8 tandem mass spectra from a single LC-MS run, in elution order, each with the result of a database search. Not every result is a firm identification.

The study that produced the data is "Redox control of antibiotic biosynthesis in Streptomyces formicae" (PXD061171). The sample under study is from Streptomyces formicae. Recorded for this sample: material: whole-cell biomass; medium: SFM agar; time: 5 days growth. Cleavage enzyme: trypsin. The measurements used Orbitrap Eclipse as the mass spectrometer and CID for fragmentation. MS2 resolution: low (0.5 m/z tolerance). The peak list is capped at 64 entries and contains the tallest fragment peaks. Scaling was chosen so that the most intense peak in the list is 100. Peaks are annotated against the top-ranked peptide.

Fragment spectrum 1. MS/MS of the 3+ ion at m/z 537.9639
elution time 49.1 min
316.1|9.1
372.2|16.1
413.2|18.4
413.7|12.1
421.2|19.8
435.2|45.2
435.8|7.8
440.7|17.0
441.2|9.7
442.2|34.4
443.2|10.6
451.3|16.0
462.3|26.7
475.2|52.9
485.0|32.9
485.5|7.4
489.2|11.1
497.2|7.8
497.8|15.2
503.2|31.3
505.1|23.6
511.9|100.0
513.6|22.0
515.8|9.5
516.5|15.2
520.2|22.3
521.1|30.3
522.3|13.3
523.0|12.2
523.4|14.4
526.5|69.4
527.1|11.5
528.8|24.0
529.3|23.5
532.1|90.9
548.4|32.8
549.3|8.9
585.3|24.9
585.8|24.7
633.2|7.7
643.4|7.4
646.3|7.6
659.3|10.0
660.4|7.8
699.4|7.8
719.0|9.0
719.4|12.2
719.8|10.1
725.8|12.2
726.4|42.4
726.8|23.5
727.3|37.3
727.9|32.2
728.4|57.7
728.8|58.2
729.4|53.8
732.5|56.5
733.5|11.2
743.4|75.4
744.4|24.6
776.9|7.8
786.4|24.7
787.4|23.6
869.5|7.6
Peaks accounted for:
646.3	y6
743.4	y7 +P
372.2	y7++
440.7	y8++ +H
732.5	b5
869.5	b6 +H
435.2	b6++
719.4	b12++
413.2	y4-NH3 or y12+++
532.1	p-H2O+++
733.5	b5 isotope
744.4	y7 isotope
Ranking:
- [TMTpro]-ALGADHPDTLAAR: 60%
- something unlisted: 40%

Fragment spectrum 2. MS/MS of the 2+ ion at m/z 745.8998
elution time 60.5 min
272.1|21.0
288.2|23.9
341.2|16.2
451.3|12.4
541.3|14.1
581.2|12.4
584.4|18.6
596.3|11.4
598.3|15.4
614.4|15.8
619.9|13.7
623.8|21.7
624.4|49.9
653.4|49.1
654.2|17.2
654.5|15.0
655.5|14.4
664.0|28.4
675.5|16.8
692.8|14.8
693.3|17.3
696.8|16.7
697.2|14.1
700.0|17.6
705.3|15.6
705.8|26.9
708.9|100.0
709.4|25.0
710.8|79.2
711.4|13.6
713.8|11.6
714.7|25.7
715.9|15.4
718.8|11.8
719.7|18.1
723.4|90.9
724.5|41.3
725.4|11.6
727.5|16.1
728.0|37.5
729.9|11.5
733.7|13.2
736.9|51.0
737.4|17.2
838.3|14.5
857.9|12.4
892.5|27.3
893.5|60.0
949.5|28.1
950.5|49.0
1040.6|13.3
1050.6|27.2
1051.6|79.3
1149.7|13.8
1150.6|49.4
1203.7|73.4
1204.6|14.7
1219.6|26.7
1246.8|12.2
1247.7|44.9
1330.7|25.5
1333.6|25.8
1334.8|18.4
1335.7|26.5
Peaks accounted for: no assignments
Ranking: no peptide assigned

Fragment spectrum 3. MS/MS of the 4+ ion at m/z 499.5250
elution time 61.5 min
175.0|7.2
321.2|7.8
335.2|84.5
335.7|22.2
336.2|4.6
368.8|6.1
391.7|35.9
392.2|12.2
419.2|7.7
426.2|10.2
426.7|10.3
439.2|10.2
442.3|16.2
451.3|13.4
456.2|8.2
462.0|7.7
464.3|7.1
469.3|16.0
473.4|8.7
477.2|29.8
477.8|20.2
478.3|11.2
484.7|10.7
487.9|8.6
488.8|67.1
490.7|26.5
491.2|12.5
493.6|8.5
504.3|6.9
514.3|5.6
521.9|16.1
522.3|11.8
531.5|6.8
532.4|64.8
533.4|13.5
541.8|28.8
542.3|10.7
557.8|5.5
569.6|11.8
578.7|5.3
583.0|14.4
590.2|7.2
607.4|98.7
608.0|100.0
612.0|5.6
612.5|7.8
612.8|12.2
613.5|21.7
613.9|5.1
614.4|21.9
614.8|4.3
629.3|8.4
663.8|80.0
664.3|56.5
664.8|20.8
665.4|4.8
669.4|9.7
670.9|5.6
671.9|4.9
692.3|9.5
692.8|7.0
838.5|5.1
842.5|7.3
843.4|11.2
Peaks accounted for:
175.0	y1 +R
629.3	y5
477.2	y8++ +APR
541.8	y9++ +E
607.4	y10++ +M
663.8	y11++ +L
419.2	b2 +[TMTpro]-GG
669.4	b4 +IH
335.2	b4++
391.7	b5++ +L
521.9	b7++ +ME
569.6	b13+++
504.3	a3
488.8	y12+++ or b11+++
532.4	y4 or b3
Ranking:
- [TMTpro]-GGIHLMEAPRPELDR: 98%

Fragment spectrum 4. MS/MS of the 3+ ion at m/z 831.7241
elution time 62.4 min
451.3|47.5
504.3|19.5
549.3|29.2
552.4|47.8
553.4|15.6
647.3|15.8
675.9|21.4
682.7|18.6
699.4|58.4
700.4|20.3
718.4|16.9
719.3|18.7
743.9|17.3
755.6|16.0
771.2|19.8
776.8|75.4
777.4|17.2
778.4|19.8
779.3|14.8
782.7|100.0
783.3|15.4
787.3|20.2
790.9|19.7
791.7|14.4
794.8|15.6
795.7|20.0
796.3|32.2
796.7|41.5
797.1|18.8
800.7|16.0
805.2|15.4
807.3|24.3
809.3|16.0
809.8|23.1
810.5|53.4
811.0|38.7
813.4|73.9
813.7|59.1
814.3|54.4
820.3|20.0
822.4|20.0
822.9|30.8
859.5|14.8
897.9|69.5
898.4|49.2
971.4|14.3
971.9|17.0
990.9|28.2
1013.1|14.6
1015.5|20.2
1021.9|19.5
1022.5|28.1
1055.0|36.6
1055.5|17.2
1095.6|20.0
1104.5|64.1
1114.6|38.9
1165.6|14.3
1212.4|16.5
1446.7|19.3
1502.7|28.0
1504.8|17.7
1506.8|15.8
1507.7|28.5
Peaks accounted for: no assignments
Ranking: unassigned

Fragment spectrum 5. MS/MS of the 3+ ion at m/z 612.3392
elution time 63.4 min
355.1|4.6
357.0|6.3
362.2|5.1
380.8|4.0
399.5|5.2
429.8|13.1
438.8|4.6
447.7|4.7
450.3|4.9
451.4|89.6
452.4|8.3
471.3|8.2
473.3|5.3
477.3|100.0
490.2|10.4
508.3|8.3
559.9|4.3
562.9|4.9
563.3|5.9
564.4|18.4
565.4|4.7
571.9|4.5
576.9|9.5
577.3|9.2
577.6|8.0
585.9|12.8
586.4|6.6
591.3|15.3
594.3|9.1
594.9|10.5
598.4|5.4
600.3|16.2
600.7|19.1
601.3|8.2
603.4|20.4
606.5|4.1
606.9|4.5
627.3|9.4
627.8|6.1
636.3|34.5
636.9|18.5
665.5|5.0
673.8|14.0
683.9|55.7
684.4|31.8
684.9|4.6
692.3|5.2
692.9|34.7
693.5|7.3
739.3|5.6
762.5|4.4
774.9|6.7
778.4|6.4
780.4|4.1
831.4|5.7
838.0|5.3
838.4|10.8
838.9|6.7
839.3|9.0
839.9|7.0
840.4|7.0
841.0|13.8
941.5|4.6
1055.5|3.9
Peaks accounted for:
451.4	y1 +K[TMTpro]
564.4	y2 +L
665.5	y3 +T
780.4	y4 +D
447.7	y5++ +N
778.4	b5
941.5	b6 +Y
471.3	b6++
1055.5	b7 +N
585.9	b8++ +D
636.3	b9++ +T
692.9	b10++ +L
762.5	y4-H2O
576.9	b8-H2O++
627.3	b9-H2O++
683.9	b10-H2O++
452.4	y1 isotope
565.4	y2 isotope
Ranking:
- [TMTpro]-SDITGYNDTLK[TMTpro]: 95%

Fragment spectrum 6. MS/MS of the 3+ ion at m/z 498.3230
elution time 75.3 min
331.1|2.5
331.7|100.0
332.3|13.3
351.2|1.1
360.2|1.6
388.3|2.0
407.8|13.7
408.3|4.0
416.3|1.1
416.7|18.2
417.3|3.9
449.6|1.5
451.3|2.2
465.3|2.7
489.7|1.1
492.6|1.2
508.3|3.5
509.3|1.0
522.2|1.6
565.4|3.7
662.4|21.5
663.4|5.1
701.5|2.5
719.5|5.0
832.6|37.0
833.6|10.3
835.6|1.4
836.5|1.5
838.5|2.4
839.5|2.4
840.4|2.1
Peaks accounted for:
451.3	y1 +K[TMTpro]
331.7	y3++ +PL
388.3	b4++
832.6	b5 +G
416.7	b5++
465.3	b6++ +P
701.5	y4-NH3
407.8	b5-H2O++
833.6	b5 isotope
Ranking:
- [TMTpro]-ASRRGPLK[TMTpro]: 55%
- something unlisted: 45%

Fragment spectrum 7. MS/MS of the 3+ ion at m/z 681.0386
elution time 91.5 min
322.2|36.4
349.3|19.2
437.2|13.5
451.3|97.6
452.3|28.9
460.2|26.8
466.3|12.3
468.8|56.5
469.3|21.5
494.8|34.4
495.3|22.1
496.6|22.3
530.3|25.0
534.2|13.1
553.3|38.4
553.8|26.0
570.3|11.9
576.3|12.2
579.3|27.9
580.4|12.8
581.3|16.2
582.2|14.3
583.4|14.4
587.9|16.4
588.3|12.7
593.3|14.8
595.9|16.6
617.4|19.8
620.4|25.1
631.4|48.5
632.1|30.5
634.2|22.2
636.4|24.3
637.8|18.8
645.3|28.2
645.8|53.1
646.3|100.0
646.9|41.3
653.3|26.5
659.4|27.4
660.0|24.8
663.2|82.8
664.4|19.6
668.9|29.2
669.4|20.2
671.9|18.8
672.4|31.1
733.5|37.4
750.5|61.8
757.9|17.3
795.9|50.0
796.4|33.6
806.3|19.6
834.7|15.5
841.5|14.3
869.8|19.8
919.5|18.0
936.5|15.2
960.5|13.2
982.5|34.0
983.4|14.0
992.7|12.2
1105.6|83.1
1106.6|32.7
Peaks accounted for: no assignments
Ranking: no peptide assigned

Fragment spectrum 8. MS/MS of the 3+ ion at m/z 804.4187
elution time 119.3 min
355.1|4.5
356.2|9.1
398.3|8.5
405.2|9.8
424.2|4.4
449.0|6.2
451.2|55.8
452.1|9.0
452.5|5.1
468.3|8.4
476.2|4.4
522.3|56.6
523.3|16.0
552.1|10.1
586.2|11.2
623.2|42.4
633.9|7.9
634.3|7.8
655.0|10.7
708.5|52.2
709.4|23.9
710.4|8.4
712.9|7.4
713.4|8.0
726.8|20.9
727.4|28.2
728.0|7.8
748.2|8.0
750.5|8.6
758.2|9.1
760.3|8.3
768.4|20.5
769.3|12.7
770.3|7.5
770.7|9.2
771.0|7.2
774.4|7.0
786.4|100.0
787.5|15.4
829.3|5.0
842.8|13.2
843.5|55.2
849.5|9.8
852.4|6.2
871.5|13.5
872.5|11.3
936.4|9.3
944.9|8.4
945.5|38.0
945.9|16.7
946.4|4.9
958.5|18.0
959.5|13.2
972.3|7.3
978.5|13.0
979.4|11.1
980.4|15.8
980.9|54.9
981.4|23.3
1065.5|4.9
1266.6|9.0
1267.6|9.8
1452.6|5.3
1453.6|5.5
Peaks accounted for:
451.2	y1 +K[TMTpro]
522.3	y2 +A
708.5	y3 +W
871.5	y4 +Y
958.5	y5 +S
468.3	b1 +[TMTpro]-Y
849.5	b5
978.5	b6 +E
1065.5	b7 +S
1266.6	b10 +SGG
633.9	b10++
1452.6	b11 +W
726.8	b11++
770.7	b12++ +S
852.4	b13++ +Y
944.9	b14++ +W
980.9	b15++ +A
842.8	b13-H2O++
452.1	y1 isotope
523.3	y2 isotope
709.4	y3 isotope
959.5	y5 isotope
1453.6	b11 isotope
Ranking:
- [TMTpro]-YGPNLESSGGWSYWAK[TMTpro] at M+1: 90%